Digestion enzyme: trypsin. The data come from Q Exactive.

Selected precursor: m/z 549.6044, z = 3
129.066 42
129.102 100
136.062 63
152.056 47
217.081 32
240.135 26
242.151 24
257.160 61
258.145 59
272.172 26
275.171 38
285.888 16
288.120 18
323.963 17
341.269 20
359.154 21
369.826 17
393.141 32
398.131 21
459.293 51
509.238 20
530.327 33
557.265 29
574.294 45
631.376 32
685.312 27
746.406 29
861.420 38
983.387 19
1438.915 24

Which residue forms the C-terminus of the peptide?
Lysine, written K.

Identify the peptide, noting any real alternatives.
AGAKGDGQTDDTAAIQK, 99%

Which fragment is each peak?
129.102  y1-H2O
257.160  y5-NH3^2
258.145  y2-NH3
459.293  y4
129.066  b2
861.420  y8
275.171  y2
530.327  y5
631.376  y6
217.081  internal TD
746.406  y7
557.265  b7
242.151  internal IQ
359.154  internal DTAA
288.120  internal DTA

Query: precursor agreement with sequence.
Theory gives m/z 549.6042; the error is then +0.4 ppm.